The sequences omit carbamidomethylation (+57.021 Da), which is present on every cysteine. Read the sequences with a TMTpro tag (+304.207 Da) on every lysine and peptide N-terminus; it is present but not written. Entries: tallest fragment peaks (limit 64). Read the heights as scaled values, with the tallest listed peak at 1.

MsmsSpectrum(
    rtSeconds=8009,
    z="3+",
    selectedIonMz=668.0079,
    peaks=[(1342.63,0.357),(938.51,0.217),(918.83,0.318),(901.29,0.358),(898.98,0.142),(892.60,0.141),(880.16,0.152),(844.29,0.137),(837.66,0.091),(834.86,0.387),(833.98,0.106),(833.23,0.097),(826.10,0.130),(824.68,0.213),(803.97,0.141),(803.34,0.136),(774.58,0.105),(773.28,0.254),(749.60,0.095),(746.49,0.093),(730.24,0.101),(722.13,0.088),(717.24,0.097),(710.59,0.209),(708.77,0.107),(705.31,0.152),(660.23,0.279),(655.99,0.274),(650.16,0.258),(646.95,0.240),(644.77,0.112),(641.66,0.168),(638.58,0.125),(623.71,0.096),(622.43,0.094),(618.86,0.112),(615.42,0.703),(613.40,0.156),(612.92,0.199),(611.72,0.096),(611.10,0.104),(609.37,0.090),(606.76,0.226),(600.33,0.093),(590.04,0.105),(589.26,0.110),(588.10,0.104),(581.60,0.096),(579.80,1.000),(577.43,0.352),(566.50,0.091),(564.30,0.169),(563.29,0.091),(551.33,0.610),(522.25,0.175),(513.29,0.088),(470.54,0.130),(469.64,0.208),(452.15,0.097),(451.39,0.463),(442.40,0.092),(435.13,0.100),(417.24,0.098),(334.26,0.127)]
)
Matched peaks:
- y3, 435.13
- y4, 563.29
- y5, 660.23
- y6, 773.28
- y7, 844.29
- y8, 901.29
- b5, 938.51
- b6²⁺, 551.33
- b7²⁺, 579.80
- b8²⁺, 615.42
- b9, 1342.63
- b12²⁺, 834.86
- b12-H2O²⁺, 826.10
- b13-H2O²⁺, 918.83
- a1 or y2, 334.26
Possible peptides:
#1 GYIWNYGAIPQTWE	95%
Mods: only the fixed ones; Precursor mass error: +3.1 ppm; Intensity explained: 42%; Precursor neutral mass: 2001.002 Da

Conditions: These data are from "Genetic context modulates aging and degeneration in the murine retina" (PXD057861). Sample origin: Mus musculus. Conditions of this sample: material: retina; mixed conditions: nine mouse strains at 4, 12 and 18 months, both sexes, plus pooled carrier channel. For digestion, trypsin was used. Fragment spectra were generated by CID and measured on Orbitrap Eclipse. Fragments were measured at unit resolution, so match them within 0.5 m/z.